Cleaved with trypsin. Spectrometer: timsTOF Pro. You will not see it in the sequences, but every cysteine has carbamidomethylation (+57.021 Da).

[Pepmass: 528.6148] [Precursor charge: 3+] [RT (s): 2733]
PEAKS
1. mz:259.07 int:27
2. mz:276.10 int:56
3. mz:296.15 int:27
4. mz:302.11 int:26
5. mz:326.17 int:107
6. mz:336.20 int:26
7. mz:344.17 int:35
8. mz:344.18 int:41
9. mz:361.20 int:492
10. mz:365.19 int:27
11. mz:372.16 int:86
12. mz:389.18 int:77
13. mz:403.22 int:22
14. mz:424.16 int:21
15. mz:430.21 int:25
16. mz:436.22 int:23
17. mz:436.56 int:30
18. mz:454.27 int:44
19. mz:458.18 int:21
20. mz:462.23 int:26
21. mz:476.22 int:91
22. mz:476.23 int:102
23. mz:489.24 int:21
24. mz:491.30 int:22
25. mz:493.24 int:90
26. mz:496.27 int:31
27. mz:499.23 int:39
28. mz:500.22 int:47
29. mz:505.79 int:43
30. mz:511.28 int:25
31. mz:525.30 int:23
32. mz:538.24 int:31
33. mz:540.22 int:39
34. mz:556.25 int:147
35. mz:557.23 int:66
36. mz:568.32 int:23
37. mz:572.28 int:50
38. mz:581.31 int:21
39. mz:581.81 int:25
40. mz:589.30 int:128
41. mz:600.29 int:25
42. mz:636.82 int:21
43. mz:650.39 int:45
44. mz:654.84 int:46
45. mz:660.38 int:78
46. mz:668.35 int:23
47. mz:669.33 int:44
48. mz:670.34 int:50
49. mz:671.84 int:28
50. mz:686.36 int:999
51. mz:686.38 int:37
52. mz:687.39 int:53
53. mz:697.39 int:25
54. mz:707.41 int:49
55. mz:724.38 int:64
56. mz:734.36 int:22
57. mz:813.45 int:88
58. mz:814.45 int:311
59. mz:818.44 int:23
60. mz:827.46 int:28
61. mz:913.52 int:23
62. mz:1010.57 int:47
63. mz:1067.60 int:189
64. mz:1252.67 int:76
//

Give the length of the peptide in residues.
A total of 13 residues.

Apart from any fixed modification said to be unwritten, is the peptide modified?
Yes. Reportable: oxidation on M3.

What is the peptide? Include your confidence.
QLM(+15.99)QGPVKPLDWR
How sure: high, 99%

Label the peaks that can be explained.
{"y2+": 361.20, "y3+": 476.23, "y4+": 589.30, "y5+": 686.36, "y6+": 814.45, "y7+": 913.52, "y8+": 1010.57, "y8++": 505.79, "y9+": 1067.60, "y11++": 671.84, "b3+": 389.18, "y2-NH3+": 344.17, "y4-NH3+": 572.28, "y5-H2O+": 668.35, "y5-NH3+": 669.33, "y9-H2O++": 525.30, "b3-NH3+": 372.16, "b4-H2O+": 499.23, "b4-NH3+": 500.22, "b5-H2O+": 556.25, "b5-NH3+": 557.23, "internal M(+15.99)Q": 276.10, "internal PLD": 326.17, "internal KPLD": 454.27, "internal PVKPLD": 650.39}

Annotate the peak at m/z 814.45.
m/z 814.45 is assigned as y6+, that is, the last 6 residues (KPLDWR), charge 1+.

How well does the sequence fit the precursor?
m/z (calc) = 528.6169; error = -4.0 ppm.